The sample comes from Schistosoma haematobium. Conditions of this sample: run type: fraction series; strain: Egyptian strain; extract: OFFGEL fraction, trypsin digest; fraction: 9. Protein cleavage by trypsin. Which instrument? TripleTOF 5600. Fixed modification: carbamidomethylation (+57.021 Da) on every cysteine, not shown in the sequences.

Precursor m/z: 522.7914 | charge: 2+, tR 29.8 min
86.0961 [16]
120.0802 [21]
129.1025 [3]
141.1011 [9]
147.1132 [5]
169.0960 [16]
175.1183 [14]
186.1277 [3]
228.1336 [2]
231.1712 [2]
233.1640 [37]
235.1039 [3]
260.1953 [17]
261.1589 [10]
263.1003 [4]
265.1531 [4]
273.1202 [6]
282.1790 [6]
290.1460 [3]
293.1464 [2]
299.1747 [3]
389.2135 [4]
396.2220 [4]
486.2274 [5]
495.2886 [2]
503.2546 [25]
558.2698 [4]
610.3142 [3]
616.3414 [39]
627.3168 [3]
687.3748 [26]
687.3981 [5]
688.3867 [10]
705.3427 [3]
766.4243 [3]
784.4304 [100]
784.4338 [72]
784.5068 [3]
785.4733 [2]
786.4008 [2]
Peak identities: y1 175.1183 | y2 290.1460 | y3 389.2135 | y4 503.2546 | y5 616.3414 | y6 687.3748 | y7 784.4304 | b2 261.1589 | y2-NH3 273.1202 | y4-NH3 486.2274 | y7-H2O 766.4243 | a2 233.1640 | int. PA-CO 141.1011 | int. PA 169.0960 | int. IN 228.1336 | int. IPA 282.1790 | int. PAIN 396.2220 | int. PAINV 495.2886 | int. PAINVD 610.3142 | L/I immonium 86.0961 | F immonium 120.0802
First choice: FIPAINVDR
Posterior probability: 0.99
Modifications: none
Precursor mass error: -7.8 ppm
Intensity explained: 70%
Cleavages seen: 7 of 8
Neutral mass: 1043.568 Da